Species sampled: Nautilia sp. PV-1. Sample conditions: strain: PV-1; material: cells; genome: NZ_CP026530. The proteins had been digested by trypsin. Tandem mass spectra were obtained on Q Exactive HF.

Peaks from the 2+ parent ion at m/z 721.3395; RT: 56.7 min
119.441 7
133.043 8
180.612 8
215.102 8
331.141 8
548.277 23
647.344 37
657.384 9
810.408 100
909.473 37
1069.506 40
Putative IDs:
1) VDSAC[+57.0215]VYVNASTR 0.99
Modified residues: carbamidomethylation on C5; Calculated mass: 1440.6667 Da; Backbone bonds with an ion: 6 of 12; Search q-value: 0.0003; Residues whose order the peaks leave open: V1-D2, S3-A4, N9-R13
Assignments: 548.277 [y5], 647.344 [y6], 810.408 [y7], 909.473 [y8], 1069.506 [y9], 215.102 [b2], 331.141 [internal-AC[+57.0215]V], 133.043 [immonium C(cam)]